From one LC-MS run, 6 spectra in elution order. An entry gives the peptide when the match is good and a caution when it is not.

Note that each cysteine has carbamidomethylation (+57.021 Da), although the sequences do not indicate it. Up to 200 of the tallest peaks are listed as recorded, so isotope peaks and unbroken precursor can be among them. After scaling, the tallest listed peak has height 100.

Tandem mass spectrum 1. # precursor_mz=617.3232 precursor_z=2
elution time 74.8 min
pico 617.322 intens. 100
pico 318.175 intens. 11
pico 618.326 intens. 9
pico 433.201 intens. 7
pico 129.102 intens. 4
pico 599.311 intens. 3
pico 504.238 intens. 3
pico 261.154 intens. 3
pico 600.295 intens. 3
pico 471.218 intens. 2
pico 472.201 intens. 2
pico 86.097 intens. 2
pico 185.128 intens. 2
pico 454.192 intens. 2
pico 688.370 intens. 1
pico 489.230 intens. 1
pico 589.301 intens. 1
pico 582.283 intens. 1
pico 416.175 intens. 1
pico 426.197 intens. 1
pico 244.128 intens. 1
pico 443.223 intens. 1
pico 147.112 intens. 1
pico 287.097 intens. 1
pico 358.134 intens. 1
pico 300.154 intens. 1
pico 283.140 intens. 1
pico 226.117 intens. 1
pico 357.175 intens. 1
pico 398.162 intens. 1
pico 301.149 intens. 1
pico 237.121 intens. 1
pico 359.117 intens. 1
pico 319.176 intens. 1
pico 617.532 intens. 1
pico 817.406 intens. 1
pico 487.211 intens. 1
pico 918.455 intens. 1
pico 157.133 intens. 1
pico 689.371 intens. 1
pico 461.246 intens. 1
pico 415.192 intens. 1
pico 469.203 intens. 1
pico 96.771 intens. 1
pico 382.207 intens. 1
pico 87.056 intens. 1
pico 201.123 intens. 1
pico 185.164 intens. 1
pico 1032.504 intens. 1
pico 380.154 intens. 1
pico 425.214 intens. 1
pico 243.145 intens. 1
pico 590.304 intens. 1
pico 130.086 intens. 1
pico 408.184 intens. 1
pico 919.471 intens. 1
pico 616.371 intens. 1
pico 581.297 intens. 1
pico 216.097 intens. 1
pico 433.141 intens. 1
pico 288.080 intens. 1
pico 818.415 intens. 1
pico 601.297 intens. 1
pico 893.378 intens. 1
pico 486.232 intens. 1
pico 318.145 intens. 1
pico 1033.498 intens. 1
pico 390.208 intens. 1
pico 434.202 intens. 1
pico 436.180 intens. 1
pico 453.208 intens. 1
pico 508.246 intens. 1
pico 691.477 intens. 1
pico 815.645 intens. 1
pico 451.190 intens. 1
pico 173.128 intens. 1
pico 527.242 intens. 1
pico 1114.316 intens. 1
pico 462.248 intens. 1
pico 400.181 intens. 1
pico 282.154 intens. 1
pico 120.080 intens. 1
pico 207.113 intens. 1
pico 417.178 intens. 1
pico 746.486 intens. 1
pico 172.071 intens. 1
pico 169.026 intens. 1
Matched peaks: nothing assigned
Rank 1: no peptide assigned
Precursor neutral mass: 1232.632 Da

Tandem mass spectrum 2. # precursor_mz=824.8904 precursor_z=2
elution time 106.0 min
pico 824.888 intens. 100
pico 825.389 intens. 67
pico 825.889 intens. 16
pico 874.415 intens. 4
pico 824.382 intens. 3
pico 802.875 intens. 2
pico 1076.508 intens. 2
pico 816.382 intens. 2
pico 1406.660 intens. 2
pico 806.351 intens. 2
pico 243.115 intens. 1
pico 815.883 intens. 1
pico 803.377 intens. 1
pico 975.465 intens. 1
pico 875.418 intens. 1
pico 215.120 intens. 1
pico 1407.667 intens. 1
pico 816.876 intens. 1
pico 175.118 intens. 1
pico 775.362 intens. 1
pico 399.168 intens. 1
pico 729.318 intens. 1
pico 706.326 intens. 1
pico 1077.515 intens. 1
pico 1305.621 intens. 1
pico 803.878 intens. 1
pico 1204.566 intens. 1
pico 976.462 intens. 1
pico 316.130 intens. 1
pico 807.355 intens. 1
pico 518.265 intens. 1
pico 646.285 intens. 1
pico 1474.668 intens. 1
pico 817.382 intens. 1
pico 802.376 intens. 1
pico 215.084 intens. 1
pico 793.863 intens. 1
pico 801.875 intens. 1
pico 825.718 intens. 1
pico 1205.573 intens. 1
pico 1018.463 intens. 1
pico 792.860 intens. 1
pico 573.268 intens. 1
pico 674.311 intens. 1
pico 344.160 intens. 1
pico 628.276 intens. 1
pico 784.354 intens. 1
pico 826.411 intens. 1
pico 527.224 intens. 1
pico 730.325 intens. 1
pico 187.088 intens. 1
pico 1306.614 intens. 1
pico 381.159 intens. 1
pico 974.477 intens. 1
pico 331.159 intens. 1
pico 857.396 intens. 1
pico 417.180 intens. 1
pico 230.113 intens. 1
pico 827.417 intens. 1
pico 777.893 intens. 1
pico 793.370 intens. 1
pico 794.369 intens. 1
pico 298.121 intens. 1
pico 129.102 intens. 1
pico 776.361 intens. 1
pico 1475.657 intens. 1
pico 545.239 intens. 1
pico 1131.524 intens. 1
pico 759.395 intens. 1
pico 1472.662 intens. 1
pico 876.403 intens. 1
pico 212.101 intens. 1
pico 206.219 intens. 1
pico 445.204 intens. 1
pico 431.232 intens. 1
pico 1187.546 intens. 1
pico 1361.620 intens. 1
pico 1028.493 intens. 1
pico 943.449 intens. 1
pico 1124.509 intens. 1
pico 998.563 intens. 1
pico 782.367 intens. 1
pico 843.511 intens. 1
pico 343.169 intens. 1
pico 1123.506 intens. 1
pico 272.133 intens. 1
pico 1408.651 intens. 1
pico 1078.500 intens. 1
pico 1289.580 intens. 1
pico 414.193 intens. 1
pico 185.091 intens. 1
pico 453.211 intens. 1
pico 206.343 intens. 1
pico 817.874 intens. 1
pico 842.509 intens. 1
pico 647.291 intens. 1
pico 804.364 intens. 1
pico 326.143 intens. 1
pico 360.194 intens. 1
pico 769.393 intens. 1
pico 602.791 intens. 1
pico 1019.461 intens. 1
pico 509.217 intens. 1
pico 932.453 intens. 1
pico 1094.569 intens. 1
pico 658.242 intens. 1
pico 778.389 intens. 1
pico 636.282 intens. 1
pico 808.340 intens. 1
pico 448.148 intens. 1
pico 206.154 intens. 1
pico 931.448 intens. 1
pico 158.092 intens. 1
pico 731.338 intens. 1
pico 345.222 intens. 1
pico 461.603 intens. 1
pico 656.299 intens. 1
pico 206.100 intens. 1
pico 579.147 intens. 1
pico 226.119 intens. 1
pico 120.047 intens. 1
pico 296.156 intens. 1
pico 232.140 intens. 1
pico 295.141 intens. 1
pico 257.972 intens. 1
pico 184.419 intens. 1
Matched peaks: nothing assigned
Rank 1: no reliable match
Precursor neutral mass: 1647.766 Da

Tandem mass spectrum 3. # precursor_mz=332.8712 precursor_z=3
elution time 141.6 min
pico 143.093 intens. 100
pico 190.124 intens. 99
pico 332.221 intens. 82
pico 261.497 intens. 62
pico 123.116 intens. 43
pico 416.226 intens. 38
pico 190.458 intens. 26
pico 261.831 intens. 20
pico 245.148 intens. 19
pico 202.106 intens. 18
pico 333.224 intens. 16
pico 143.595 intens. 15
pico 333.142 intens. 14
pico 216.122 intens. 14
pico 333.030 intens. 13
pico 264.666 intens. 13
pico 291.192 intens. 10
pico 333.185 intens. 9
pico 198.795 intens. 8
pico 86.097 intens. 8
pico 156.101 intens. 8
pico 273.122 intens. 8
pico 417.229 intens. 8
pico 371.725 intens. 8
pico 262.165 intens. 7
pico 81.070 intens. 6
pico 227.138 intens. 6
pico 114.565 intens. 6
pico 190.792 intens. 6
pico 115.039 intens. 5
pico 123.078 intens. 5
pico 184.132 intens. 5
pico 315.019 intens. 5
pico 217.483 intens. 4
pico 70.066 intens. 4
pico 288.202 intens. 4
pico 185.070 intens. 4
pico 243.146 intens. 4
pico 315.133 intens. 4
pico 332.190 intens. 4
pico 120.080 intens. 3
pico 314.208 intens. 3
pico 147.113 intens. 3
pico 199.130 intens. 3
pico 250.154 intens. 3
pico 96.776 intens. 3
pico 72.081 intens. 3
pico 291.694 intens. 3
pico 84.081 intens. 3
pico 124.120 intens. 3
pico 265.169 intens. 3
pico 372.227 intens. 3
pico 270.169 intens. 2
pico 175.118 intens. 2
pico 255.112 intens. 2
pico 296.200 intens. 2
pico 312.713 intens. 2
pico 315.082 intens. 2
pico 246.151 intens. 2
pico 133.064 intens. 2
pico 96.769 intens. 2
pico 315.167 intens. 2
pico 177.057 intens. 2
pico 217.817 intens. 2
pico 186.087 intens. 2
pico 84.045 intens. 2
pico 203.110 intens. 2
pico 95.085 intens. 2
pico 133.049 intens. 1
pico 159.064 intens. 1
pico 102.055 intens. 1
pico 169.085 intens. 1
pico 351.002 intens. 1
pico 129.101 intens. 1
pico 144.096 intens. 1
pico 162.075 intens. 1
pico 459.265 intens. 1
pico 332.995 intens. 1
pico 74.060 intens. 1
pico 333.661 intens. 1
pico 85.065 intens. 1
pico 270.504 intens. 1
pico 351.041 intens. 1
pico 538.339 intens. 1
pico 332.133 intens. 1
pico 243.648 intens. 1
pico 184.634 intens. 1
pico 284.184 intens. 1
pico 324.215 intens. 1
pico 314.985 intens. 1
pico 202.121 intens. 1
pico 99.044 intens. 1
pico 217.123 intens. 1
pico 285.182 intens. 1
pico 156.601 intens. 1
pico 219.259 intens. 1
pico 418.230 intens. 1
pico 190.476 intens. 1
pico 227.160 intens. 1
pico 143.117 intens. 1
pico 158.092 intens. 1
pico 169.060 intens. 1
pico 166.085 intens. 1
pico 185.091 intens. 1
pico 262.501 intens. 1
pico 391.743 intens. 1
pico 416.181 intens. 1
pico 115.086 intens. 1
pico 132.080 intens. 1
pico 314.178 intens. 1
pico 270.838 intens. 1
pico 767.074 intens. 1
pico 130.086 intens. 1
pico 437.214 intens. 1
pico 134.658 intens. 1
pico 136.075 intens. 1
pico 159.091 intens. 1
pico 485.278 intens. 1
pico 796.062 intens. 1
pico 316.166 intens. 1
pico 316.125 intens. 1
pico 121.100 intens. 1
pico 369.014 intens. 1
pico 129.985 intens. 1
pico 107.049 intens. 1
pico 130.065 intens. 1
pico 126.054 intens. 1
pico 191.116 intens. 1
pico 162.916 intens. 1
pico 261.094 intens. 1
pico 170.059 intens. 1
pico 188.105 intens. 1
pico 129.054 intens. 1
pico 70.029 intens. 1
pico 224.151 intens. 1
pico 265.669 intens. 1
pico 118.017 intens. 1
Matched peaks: nothing assigned
Rank 1: unknown
Precursor neutral mass: 995.592 Da

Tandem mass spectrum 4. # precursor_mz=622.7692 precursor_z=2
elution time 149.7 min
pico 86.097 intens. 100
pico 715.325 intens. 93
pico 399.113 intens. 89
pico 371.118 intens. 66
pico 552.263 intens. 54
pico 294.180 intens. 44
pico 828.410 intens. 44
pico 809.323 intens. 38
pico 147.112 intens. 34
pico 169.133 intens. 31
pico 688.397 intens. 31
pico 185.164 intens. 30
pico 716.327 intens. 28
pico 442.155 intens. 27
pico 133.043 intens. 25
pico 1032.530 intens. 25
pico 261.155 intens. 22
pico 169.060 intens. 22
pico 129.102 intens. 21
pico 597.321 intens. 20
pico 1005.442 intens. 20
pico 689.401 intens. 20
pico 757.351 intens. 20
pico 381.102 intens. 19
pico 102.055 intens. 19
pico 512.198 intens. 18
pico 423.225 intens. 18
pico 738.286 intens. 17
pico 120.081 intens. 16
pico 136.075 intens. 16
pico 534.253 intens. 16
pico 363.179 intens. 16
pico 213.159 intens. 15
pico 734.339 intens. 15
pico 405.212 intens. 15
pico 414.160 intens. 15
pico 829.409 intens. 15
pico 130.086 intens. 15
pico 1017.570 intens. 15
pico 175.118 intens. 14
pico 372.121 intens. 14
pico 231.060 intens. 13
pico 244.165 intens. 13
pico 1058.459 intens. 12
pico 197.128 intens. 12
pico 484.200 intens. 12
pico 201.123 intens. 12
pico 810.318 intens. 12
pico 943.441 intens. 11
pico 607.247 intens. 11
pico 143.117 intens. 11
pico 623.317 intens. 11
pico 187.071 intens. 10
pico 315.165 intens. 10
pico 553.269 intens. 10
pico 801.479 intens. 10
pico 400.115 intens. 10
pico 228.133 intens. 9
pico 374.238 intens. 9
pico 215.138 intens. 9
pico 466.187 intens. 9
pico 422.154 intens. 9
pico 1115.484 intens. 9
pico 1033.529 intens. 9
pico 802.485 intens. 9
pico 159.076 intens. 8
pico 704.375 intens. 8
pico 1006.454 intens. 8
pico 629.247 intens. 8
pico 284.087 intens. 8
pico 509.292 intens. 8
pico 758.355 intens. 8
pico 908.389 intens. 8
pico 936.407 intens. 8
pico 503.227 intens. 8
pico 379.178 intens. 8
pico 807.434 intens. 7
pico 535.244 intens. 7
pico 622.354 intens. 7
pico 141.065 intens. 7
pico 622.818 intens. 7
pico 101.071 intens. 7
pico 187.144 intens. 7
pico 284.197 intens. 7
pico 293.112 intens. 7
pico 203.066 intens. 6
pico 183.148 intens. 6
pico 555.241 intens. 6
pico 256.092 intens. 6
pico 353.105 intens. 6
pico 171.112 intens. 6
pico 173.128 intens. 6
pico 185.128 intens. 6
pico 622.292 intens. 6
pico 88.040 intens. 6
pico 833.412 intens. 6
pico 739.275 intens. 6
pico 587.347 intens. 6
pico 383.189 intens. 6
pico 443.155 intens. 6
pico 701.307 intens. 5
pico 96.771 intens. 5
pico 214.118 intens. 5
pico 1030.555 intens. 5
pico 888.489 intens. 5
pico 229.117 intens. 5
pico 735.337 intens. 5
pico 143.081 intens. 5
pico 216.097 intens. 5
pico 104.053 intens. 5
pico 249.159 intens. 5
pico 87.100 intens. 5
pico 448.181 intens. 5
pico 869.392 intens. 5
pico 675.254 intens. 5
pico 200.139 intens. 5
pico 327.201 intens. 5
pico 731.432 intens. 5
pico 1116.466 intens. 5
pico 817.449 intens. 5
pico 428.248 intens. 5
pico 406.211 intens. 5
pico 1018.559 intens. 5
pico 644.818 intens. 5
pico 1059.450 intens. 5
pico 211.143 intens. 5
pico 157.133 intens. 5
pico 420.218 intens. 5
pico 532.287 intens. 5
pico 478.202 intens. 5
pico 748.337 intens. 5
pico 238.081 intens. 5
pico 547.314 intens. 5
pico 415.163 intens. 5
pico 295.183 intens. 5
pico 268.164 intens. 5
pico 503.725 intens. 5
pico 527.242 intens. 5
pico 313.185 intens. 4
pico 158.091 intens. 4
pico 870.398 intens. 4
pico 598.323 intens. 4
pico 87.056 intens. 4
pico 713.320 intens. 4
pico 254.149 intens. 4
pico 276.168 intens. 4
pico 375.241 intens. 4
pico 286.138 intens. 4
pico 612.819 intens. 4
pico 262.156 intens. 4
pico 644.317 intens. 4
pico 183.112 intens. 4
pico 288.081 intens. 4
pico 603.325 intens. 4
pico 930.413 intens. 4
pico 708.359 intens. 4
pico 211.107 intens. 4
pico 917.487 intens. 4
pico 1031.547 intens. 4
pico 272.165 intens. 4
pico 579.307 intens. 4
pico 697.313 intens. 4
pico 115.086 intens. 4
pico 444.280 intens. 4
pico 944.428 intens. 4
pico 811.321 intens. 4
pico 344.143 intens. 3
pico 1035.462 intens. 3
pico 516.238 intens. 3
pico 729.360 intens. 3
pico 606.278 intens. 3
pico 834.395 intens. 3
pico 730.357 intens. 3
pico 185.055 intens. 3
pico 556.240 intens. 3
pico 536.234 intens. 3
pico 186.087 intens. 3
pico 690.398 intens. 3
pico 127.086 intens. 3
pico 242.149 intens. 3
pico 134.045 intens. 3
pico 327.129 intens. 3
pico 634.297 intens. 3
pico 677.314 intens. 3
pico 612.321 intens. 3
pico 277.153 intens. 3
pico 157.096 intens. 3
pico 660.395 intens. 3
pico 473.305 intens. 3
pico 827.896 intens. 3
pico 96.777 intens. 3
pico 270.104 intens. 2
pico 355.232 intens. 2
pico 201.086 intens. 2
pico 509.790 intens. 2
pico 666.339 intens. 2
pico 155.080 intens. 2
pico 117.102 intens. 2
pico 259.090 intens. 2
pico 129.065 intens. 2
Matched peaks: nothing assigned
Rank 1: no peptide assigned
Precursor neutral mass: 1243.524 Da

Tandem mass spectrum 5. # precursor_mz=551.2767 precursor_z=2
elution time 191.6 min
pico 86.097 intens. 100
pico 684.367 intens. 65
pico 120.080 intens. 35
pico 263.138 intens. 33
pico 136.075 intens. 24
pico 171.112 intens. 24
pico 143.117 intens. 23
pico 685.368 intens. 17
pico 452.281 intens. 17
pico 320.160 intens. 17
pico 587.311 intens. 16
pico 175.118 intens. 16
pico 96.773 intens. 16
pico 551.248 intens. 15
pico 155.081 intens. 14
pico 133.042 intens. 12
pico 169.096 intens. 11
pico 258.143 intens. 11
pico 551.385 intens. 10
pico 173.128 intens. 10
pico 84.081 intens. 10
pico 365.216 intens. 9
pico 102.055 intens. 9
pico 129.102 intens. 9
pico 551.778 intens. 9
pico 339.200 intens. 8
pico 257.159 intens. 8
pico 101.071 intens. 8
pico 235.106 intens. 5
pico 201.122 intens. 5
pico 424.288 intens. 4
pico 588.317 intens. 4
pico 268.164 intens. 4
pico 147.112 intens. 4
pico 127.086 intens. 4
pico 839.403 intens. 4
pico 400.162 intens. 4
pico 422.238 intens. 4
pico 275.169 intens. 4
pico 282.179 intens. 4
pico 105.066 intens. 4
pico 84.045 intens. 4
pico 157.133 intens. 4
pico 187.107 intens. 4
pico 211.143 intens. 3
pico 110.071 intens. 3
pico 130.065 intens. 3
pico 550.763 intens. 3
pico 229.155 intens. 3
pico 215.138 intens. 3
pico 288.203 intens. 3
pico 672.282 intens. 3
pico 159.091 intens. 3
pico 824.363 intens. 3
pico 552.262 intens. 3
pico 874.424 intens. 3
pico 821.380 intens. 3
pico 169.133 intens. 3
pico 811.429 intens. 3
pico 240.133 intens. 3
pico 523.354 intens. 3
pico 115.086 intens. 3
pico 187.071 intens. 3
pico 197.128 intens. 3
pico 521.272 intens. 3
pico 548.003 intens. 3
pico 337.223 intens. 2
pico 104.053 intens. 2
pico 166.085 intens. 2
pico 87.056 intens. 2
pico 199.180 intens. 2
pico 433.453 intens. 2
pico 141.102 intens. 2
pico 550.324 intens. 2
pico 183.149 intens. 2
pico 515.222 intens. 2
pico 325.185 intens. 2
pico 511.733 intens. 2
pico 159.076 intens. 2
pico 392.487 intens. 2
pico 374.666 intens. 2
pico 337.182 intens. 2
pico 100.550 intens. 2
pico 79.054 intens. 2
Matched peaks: nothing assigned
Rank 1: no peptide assigned
Precursor neutral mass: 1100.539 Da

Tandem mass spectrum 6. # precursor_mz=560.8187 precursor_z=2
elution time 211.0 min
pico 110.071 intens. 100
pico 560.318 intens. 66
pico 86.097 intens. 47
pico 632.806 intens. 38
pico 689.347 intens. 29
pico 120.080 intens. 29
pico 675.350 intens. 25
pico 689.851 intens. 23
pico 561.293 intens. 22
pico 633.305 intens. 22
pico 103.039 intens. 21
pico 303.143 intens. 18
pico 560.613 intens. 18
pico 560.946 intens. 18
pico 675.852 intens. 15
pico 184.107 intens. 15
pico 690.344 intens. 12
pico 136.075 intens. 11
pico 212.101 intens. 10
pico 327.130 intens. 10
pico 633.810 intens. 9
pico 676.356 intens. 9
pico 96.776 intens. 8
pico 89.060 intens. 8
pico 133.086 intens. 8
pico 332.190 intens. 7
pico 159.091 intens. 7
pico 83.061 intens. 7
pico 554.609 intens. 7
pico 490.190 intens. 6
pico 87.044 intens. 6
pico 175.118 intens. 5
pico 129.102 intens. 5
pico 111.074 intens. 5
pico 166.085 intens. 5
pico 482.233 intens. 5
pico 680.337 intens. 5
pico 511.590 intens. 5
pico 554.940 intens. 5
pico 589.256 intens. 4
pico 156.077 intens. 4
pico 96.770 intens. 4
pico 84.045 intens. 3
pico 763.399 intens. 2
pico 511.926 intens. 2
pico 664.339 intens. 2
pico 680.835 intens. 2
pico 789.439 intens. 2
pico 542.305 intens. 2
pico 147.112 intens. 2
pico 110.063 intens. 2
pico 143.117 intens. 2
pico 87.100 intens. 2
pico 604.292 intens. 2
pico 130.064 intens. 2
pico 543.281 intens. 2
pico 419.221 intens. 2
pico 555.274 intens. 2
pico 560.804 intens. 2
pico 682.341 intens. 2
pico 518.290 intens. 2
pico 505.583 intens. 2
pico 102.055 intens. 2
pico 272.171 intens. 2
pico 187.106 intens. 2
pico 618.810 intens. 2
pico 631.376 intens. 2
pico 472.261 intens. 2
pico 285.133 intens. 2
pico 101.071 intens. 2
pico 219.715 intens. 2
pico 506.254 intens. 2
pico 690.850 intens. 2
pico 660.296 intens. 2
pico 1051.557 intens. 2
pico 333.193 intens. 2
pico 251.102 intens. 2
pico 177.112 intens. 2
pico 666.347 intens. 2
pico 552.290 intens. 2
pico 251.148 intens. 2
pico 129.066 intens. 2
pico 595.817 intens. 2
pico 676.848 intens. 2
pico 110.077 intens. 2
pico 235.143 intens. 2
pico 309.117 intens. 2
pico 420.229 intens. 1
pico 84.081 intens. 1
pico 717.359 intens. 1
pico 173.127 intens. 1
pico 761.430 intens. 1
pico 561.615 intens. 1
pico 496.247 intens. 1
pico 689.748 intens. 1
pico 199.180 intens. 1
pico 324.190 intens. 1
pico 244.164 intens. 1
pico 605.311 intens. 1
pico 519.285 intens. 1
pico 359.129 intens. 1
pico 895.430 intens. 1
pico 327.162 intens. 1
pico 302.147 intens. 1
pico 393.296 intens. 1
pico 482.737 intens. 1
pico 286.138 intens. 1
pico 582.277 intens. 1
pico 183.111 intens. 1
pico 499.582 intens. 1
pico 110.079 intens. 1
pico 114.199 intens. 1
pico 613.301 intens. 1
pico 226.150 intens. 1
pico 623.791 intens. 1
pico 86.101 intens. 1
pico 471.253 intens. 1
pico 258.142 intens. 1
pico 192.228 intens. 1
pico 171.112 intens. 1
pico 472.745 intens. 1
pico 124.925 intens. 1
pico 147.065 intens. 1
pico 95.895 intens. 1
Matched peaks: nothing assigned
Rank 1: unassigned
Precursor neutral mass: 1119.623 Da

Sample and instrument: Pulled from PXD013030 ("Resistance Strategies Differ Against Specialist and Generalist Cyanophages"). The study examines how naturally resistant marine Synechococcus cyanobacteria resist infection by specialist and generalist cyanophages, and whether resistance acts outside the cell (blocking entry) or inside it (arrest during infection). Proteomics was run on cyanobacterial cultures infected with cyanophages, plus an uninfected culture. Sample conditions: organism: Synechococcus; treatment: cyanophage infection. Digestion protease: trypsin. Spectra were acquired by HCD fragmentation; the instrument was Q Exactive.